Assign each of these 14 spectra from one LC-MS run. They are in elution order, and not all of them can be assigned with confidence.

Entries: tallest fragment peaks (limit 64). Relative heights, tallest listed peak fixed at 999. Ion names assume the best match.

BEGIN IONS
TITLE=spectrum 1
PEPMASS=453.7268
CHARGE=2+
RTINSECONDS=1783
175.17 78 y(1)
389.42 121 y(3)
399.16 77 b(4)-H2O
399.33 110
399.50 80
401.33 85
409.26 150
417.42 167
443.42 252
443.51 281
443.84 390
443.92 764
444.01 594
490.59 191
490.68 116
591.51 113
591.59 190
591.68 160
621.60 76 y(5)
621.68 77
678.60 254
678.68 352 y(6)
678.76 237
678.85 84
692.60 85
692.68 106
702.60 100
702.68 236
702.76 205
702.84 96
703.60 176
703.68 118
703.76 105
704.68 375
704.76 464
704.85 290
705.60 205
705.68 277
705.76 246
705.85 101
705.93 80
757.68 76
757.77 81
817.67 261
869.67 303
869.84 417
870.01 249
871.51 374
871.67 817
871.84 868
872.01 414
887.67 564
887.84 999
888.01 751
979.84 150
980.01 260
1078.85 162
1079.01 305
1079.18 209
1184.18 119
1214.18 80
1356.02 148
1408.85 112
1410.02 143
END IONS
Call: NNGMTTIR
Chance of being right: 0.75
Alternative assignments: none

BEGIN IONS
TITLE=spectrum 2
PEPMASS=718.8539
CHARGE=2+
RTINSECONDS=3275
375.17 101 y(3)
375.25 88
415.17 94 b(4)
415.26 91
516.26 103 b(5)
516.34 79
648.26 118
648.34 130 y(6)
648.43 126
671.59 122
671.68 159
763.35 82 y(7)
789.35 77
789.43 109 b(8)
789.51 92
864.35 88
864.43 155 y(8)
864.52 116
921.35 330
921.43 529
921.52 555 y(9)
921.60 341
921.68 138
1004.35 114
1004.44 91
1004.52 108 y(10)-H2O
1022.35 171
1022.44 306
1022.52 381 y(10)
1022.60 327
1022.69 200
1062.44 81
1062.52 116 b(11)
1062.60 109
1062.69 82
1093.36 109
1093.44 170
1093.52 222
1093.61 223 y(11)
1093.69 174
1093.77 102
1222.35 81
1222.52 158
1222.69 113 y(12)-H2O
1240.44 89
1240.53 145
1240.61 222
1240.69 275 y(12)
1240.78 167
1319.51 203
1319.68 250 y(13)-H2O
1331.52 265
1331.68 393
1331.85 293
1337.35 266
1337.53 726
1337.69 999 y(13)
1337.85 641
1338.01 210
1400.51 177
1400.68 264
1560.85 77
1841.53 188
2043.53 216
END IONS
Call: VPFATGTDTGDSIR
Chance of being right: 0.99
Alternative assignments: none

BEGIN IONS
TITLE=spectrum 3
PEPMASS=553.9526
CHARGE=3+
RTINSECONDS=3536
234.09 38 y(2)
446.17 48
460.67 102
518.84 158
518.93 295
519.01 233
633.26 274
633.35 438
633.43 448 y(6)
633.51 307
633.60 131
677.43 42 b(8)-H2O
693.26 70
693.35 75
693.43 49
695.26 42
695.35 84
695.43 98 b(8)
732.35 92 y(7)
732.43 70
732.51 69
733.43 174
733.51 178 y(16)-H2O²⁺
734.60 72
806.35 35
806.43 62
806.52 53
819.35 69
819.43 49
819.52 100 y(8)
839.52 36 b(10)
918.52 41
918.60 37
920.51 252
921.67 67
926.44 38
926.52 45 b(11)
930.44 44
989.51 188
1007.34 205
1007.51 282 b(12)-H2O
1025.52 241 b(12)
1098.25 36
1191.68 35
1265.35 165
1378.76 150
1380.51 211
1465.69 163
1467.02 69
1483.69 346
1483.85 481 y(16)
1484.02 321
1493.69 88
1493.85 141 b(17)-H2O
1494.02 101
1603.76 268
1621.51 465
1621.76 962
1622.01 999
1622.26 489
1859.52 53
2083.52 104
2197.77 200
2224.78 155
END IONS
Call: SSGGLHGVGSSVTNALSK isolated at M+2
Chance of being right: 0.35
Alternative assignments: none

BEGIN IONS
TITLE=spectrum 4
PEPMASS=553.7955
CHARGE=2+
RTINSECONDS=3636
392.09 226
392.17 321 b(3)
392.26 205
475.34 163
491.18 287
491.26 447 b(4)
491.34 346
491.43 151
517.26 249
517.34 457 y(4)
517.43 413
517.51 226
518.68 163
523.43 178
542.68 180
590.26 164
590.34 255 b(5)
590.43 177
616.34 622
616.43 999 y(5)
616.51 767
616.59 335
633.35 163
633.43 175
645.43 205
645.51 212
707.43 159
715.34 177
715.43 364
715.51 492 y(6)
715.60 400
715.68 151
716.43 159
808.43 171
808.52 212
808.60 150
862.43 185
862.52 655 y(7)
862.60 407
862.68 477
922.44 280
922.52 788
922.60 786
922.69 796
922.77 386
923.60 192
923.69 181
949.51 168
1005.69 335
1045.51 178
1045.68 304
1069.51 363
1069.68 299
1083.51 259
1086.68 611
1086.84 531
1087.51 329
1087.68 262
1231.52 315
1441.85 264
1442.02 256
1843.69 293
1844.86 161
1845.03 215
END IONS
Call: DEFVVQTIR
Chance of being right: 0.75
Alternative assignments: none

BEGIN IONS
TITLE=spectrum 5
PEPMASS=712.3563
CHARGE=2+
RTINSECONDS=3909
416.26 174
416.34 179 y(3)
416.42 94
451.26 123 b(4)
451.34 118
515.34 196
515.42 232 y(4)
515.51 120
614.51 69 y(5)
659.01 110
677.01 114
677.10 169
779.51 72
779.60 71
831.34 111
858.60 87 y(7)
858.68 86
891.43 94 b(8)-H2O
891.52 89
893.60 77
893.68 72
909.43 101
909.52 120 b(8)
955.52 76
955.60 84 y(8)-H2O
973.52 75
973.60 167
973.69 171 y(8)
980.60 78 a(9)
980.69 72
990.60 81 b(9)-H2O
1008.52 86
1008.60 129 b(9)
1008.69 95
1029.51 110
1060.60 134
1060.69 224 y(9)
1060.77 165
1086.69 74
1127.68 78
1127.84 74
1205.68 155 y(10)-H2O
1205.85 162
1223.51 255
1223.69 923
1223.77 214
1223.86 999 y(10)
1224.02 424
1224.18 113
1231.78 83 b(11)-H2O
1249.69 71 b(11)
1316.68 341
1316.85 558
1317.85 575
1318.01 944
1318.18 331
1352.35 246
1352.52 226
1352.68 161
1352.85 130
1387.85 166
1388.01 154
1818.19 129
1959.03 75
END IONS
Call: SIYSDDEVVQLR
Chance of being right: 0.90
Alternative assignments: none

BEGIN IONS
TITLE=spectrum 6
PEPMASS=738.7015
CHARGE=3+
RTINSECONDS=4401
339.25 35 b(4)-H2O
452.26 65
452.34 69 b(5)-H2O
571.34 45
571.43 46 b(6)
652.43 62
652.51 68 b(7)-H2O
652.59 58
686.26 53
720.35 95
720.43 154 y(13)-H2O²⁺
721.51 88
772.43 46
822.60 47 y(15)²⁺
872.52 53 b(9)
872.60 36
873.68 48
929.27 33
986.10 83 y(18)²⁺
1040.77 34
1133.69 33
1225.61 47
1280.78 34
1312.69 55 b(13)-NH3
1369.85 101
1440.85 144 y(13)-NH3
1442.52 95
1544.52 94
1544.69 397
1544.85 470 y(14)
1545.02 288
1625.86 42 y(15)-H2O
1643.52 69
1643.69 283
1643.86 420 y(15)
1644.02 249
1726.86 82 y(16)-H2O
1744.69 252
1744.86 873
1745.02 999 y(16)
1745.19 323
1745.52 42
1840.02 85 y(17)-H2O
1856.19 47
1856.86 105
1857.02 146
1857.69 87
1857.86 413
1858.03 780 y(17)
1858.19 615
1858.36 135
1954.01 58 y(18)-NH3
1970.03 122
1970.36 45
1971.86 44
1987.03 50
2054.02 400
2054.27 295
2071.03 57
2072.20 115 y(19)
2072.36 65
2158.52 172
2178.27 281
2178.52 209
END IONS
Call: AATILTVSDN(deam)LNDHSNDLTAK
Chance of being right: 0.50
Alternative assignments: AATILTVSDNLN(deam)DHSNDLTAK, 0.15; AATILTVSDNLNDHSN(deam)DLTAK, 0.10
Too few site-determining ions to place the modification firmly.

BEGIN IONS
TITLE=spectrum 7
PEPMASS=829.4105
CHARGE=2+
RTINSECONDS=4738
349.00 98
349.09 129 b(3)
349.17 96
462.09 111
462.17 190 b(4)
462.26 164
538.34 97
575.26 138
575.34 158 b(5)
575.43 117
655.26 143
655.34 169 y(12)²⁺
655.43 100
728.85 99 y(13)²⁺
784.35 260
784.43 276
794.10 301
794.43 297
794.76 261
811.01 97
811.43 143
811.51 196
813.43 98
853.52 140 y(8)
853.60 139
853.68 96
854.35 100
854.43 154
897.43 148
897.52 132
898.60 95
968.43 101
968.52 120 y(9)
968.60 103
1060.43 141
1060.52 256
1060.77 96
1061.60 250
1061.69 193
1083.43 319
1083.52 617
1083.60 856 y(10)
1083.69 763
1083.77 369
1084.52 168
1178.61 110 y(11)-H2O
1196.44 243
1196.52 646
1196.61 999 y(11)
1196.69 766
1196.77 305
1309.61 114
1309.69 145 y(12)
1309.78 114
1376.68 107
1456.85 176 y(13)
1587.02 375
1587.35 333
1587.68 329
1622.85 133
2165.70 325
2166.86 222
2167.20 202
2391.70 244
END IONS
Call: SNFILN(deam)DSSNSAFIK
Chance of being right: 0.65
Alternative assignments: none

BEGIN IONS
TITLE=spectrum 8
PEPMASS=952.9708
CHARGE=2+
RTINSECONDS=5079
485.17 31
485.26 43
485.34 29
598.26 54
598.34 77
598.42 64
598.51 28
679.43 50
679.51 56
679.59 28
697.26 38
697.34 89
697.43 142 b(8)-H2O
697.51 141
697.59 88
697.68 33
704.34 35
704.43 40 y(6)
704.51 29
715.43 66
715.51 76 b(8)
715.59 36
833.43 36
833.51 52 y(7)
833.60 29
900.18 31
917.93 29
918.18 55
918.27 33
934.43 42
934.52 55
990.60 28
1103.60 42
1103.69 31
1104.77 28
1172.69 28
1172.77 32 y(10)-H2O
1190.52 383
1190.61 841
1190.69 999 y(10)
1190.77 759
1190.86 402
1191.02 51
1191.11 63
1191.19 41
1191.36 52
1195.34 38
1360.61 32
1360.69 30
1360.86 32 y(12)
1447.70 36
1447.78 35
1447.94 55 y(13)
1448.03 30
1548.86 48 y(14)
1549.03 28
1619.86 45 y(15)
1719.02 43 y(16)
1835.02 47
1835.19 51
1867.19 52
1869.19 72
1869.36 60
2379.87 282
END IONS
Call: VSVATSGIPFLENDDANR
Chance of being right: 0.90
Alternative assignments: none

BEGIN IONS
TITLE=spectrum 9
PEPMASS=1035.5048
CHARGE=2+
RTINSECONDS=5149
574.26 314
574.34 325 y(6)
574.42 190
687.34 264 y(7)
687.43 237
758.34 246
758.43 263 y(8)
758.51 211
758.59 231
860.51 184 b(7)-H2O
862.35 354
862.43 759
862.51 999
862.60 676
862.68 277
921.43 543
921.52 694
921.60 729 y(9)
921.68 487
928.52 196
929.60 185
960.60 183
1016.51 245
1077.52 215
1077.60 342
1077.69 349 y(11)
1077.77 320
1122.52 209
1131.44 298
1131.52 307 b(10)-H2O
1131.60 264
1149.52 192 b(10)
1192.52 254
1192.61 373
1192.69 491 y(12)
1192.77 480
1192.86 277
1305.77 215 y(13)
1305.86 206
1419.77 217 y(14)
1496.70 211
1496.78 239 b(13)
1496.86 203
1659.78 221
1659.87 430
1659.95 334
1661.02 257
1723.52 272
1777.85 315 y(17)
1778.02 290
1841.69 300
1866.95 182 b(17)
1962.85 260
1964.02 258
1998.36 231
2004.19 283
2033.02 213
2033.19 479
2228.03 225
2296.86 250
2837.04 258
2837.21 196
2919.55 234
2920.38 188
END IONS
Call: EYQETNLDGVYAIGDVVGK
Chance of being right: 0.99
Alternative assignments: none

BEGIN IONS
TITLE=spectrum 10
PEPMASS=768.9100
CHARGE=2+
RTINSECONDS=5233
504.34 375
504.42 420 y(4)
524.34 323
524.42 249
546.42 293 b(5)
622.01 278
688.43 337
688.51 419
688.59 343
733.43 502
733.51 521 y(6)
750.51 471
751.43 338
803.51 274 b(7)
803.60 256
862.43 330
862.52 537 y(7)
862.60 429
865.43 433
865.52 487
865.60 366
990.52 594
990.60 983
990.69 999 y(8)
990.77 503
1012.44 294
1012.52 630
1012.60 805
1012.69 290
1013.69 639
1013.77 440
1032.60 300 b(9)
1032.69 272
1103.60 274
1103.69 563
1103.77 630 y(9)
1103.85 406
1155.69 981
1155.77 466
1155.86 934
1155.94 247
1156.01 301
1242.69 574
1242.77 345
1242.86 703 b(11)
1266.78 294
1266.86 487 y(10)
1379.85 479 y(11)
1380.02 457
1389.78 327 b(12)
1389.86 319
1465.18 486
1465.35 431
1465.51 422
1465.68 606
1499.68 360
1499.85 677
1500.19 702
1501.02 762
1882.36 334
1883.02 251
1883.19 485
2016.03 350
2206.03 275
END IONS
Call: GVLYIQEDNPIFK isolated at M+1
Chance of being right: 0.90
Alternative assignments: none

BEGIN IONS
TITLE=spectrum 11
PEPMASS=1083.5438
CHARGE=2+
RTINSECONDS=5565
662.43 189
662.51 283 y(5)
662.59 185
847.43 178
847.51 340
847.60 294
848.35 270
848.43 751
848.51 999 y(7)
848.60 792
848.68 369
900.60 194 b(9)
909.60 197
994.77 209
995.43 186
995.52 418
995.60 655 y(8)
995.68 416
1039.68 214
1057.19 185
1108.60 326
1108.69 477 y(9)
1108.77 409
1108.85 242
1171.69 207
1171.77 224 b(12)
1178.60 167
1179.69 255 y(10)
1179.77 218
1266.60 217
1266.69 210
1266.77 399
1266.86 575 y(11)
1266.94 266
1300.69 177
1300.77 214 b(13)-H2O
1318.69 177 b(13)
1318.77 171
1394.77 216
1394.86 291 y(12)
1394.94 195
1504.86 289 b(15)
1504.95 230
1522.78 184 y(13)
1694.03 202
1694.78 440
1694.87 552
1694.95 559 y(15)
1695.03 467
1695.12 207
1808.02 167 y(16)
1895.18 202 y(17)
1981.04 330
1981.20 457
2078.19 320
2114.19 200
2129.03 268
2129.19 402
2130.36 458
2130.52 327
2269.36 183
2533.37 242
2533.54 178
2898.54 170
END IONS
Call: IASSIGDQQSALFGQ(deam)LC(cam)LEK
Chance of being right: 0.98
Alternative assignments: none

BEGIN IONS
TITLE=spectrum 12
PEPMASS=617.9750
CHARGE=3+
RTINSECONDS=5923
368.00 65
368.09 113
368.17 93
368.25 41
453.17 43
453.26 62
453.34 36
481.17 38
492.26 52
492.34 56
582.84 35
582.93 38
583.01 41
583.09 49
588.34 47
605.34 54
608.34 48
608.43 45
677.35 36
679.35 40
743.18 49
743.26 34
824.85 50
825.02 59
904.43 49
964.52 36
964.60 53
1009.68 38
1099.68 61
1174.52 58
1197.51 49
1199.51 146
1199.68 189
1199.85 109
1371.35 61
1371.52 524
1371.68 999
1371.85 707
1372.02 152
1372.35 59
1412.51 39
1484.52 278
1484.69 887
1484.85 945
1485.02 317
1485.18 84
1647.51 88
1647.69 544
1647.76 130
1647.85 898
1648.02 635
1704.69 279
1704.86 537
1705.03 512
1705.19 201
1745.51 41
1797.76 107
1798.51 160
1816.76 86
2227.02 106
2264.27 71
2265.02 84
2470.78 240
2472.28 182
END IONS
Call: none found

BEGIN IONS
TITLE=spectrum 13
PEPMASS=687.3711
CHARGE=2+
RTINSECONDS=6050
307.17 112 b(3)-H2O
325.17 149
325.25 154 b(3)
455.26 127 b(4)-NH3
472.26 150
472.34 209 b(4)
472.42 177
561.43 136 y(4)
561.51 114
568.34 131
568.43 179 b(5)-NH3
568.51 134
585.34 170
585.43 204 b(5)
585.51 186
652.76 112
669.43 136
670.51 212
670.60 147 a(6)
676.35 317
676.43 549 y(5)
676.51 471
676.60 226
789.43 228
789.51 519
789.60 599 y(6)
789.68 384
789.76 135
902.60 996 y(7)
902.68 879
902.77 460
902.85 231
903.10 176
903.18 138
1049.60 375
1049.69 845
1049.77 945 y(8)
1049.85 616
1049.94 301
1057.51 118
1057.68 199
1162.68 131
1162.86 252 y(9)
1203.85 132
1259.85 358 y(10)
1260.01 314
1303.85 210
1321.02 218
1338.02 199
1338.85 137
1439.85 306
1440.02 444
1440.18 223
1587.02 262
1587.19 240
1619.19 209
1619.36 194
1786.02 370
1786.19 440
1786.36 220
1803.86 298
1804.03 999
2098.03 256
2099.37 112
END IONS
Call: NPLFLLDE(cam)IDK
Chance of being right: 0.20
Alternative assignments: NPLFLLDEID(cam)K, 0.15
Too few site-determining ions to place the modification firmly.

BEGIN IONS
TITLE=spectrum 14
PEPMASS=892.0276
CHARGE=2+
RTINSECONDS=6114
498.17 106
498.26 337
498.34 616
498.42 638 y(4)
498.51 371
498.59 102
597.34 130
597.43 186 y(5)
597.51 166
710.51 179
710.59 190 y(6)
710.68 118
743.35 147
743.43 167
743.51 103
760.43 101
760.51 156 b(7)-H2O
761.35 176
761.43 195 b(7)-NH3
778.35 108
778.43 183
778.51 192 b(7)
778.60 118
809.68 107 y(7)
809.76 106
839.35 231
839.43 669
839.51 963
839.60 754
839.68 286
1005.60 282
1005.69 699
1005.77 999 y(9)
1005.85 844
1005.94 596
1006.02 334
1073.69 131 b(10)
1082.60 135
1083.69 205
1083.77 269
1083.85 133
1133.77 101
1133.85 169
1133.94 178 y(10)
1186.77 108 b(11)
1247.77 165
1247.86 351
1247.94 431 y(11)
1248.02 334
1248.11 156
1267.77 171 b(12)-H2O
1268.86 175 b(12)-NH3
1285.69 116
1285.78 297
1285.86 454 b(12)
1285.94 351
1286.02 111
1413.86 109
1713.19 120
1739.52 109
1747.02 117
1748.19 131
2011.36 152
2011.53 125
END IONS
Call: TGYTINQPVVLVPILR
Chance of being right: 0.90
Alternative assignments: none

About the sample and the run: The study covers Mycoplasmoides genitalium G37 and Mycoplasma mycoides subsp. capri str. GM12. Stationary-phase cells grown in SP4 with maltose, PBS-washed, osmotically lysed, membranes pelleted at 36,000 x g; Rapigest, reduction/alkylation, trypsin/Lys-C digest, C18 cleanup; nanoLC C18 on Orbitrap Velos Pro, top-18 CID DDA. Protease: trypsin. Note that the instrument was LTQ Orbitrap Velos Pro. Expect fragment mass errors of up to 0.5 m/z.